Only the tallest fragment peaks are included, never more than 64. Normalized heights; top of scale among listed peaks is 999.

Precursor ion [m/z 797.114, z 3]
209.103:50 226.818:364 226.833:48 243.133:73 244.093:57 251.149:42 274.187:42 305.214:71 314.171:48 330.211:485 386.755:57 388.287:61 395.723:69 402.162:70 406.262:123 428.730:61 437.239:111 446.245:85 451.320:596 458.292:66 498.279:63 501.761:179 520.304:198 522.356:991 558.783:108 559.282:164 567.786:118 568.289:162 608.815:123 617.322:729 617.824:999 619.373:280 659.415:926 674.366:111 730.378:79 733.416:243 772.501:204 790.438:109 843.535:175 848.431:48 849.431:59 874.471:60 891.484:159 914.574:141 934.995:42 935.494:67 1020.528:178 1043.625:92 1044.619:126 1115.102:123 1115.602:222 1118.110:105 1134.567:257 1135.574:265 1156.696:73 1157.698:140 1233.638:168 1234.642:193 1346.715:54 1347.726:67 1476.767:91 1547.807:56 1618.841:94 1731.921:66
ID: [TMTpro]-TNVNGTENVLEAAIHAK[TMTpro]
Confidence in the match: very high, 99%
Elemental formula: C91[13C]14H175N25[15N]4O33
Calculated mass: 2388.3258 Da
Cleavages seen: 16 of 16
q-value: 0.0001
Species: Bdellovibrio bacteriovorus
Neutral mass: 2388.320 Da
Ions assigned: 451.320 -> y1 | 522.356 -> y2 | 659.415 -> y3 | 330.211 -> y3++ | 772.501 -> y4 | 386.755 -> y4++ | 843.535 -> y5 | 914.574 -> y6 | 1043.625 -> y7 | 1156.696 -> y8 | 406.262 -> b1 | 520.304 -> b2 | 619.373 -> b3 | 733.416 -> b4 | 790.438 -> b5 | 891.484 -> b6 | 1020.528 -> b7 | 1134.567 -> b8 | 1233.638 -> b9 | 1346.715 -> b10 | 209.103 -> internal-HA | 243.133 -> internal-LE | 244.093 -> internal-EN | 251.149 -> internal-IH | 314.171 -> internal-LEA | 402.162 -> internal-NGTE | 305.214 -> cleaved tag | 1135.574 -> b8 isotope | 1234.642 -> b9 isotope | 1347.726 -> b10 isotope

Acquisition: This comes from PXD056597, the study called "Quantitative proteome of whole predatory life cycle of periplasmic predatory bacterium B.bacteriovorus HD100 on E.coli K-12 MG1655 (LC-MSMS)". The sample comes from Bdellovibrio bacteriovorus HD100. Conditions of this sample: strain: HD100 and K-12 MG1655; material: cell pellet; genotype: wild type; medium: Ca/HEPES buffer. Digestion enzyme: trypsin. Instrument used: Orbitrap Fusion Lumos.